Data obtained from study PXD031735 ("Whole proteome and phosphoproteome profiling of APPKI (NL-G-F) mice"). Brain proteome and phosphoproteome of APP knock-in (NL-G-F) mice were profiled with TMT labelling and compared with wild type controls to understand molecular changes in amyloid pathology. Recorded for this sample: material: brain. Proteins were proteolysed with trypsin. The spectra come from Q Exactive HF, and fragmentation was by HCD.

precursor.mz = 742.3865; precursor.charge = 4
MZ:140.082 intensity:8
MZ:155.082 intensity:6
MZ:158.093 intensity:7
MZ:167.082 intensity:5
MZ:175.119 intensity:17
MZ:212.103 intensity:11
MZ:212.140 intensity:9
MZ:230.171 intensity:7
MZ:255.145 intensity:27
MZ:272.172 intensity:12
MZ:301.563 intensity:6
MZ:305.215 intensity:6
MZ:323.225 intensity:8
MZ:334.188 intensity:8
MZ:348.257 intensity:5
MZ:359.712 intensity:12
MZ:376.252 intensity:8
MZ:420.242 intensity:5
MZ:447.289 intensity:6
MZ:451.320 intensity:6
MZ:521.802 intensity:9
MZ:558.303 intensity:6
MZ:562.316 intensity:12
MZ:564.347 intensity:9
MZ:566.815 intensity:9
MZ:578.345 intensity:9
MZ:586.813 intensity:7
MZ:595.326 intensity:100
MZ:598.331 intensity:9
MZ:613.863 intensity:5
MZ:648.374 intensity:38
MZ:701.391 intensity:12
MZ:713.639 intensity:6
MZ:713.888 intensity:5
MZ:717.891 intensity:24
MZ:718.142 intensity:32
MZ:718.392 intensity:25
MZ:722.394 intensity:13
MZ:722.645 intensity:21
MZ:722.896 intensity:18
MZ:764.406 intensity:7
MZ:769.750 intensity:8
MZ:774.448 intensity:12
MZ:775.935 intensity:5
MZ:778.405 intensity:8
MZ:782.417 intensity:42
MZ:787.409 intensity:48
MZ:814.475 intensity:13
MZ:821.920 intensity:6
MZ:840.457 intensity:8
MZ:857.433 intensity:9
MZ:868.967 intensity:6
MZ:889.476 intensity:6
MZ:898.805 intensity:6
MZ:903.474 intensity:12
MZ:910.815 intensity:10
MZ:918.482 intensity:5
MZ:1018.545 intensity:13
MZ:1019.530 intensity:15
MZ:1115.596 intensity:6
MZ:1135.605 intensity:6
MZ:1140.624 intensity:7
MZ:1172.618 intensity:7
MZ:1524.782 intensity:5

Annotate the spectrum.
595.326 (y12^2), 787.409 (y16^2), 782.417 (y8), 648.374 (b10-H3PO4^2), 718.142 (prec-H3PO4^4 isotope), 255.145 (y2-NH3), 718.392 (prec-H3PO4^4 2nd isotope), 717.891 (prec-H3PO4^4), 175.119 (y1), 1019.530 (y21-H3PO4^2), 814.475 (b5-NH3), 1018.545 (y10-NH3), 562.316 (b3), 359.712 (b4^2), 701.391 (b4-NH3), 272.172 (y2), 212.103 (internal PN), 598.331 (y6), 521.802 (b7^2), 857.433 (y18-H3PO4^2), 566.815 (y11^2), 578.345 (b8^2), 840.457 (b14-H3PO4^2), 376.252 (b1), 778.405 (y16-H2O^2), 764.406 (y8-H2O), 158.093 (y1-NH3), 586.813 (y12-NH3^2), 1172.618 (y12-NH3), 558.303 (y11-NH3^2), 447.289 (b2), 821.920 (y17-H3PO4^2), 868.967 (b15-H3PO4^2), 1115.596 (y11-NH3), 305.215 (tag ion), 155.082 (internal GP), 613.863 (b9^2), 348.257 (a1), 775.935 (b13-H3PO4^2)

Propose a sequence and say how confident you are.
* [+304.2071]-AADRLPNLAS[+79.9663]PSAEGPPRPSPGTAPR: secure

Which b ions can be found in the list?
b1, b2, b3, b4, b7, b8 and b9.

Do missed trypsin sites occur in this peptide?
Cleavage was missed after R4, for a total of 1.

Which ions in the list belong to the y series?
y1, y2, y6, y8, y11, y12 and y16.

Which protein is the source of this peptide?
Target of Myb1 membrane trafficking protein (Tom1, O88746), residues 453 to 478.